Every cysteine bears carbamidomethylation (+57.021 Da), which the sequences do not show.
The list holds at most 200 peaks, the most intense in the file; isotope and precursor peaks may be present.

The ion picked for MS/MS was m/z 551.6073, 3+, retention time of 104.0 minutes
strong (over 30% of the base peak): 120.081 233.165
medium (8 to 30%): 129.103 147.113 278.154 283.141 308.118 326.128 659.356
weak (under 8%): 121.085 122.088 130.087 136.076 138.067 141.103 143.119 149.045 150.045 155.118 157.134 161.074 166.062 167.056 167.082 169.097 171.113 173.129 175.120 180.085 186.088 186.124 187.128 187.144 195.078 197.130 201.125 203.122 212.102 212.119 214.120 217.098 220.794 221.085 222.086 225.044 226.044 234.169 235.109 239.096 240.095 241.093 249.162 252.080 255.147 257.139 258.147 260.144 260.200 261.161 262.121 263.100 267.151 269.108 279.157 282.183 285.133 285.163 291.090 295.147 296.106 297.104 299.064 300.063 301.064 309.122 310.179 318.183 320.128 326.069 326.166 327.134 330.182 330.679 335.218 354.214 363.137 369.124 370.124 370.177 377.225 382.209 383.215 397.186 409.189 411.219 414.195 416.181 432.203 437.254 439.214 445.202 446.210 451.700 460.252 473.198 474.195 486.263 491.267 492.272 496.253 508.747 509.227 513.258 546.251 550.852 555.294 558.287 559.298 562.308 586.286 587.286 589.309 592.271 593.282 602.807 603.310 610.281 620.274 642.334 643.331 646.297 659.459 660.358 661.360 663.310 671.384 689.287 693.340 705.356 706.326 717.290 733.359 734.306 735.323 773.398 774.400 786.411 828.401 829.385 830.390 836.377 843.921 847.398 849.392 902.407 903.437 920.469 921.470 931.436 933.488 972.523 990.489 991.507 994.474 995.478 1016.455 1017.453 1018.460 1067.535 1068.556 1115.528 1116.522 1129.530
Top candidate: FIGMHFFNPANVMK
Estimated confidence: confident, 99%
Modified residues: none
Calculated monoisotopic mass: 1651.8003 Da
Mass error: -0.2 ppm
Bond coverage: 12 of 13
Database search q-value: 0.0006
Neutral mass: 1651.800 Da
Assigned peaks:
147.11 y1
278.15 y2
377.23 y3
491.27 y4
562.31 y5
659.36 y6
330.18 y6(2+)
773.40 y7
920.47 y8
1067.54 y9
602.81 y10(2+)
261.16 b2
318.18 b3
586.29 b5
733.36 b6
994.47 b8
546.25 b9(2+)
129.10 y1-H2O
130.09 y1-NH3
260.14 y2-H2O
642.33 y6-NH3
903.44 y8-NH3
233.17 a2
558.29 a5
705.36 a6
141.10 int PA-CO
143.12 int IG-CO
169.10 int PA
171.11 int IG
186.09 int AN
186.12 int NV-CO
212.10 int NP
214.12 int NV
262.12 int FN
267.15 int FF-CO
269.11 int MH
283.14 int NPA
295.15 int FF
326.13 int GMH
382.21 int PANV
397.19 int NPAN
409.19 int FFN
432.20 int HFF
439.21 int IGMH
473.20 int GMHF
120.08 imm F
121.09 imm F isotope
122.09 imm F 2nd isotope
187.13 int NV-CO isotope
234.17 a2 isotope
279.16 y2 isotope
327.13 int GMH isotope
383.22 int PANV isotope
492.27 y4 isotope
587.29 b5 isotope
603.31 y10(2+) isotope
660.36 y6 isotope
661.36 y6 2nd isotope
774.40 y7 isotope
921.47 y8 isotope
995.48 b8 isotope

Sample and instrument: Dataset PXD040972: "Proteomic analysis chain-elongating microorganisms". Sample conditions: organism: Clostridium kluyveri-dominated enrichment culture; material: cell pellet; medium: mineral medium. The proteins were cleaved with trypsin. The measurements used Q Exactive as the mass spectrometer and HCD for fragmentation.